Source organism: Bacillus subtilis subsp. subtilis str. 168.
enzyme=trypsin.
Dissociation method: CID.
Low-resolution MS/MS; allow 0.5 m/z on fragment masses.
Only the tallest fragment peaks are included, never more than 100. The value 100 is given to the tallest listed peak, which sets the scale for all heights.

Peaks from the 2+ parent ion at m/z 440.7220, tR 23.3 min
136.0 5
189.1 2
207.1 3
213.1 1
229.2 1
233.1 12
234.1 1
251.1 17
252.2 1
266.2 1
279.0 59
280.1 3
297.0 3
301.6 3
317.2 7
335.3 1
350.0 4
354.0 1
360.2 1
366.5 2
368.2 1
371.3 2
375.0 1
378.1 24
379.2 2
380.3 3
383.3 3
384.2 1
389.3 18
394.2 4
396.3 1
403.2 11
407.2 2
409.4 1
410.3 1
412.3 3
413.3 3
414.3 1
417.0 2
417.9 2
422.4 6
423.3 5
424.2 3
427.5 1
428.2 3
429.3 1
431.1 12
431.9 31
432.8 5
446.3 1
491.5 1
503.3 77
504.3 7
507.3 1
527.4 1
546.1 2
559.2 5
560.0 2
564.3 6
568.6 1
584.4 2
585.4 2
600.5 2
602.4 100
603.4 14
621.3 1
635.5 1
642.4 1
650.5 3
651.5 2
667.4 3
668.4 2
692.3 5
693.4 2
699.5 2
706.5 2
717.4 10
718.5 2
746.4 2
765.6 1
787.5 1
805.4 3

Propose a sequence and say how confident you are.
YDVGEKLG [99%]

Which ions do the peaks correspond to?
317.2: y3
503.3: y5
602.4: y6
717.4: y7
279.0: b2
378.1: b3
564.3: b5
692.3: b6
805.4: b7
403.2: b7^2+
428.2: y4-H2O
585.4: y6-NH3
251.1: a2
431.9: precursor-H2O^2+
379.2: b3 isotope
504.3: y5 isotope
603.4: y6 isotope
693.4: b6 isotope
718.5: y7 isotope